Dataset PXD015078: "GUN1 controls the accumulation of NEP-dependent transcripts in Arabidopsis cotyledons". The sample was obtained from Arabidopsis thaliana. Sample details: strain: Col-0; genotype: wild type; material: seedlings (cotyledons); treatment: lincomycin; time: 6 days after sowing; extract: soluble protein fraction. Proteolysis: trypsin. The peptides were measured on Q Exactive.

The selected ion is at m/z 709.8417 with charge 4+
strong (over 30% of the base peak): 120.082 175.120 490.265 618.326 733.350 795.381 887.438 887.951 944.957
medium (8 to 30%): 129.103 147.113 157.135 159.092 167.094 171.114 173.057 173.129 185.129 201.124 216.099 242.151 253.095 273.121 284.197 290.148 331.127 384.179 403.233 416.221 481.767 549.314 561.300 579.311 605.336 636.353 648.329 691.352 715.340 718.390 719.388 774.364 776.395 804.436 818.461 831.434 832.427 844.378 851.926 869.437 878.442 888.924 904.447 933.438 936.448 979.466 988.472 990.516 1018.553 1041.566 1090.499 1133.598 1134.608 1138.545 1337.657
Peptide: IGIAH[Carbamidomethyl]SPAWFEAHDLADSQDGASIDR (0.65) or [Carbamidomethyl]-IGIAHSPAWFEAHDLADSQDGASIDR (0.05) or something else (0.30)
Too few site-determining ions to place the modification firmly.
Fragment matches, taking the likeliest candidate: y1 = 175.120; y2 = 290.148; y3 = 403.233; y4 = 490.265; y5 = 561.300; y6 = 618.326; y7 = 733.350; b2 = 171.114; b3 = 284.197; b5 = 549.314; b6 = 636.353; b8 = 804.436; b9 = 990.516; b12 = 1337.657; b14^2+ = 795.381; b15^2+ = 851.926; b16^2+ = 887.438; b17^2+ = 944.957; b18^2+ = 988.472; y2-NH3 = 273.121; y7-H2O = 715.340; y8-NH3 = 844.378; b16-H2O^2+ = 878.442; b18-H2O^2+ = 979.466; int. IA-CO = 157.135; int. DG = 173.057; int. SI-CO = 173.129; int. IA = 185.129; int. SI = 201.124; int. SQ = 216.099; int. GIA = 242.151; int. HD = 253.095; int. DSQ = 331.127; imm(F) = 120.082; imm(W) = 159.092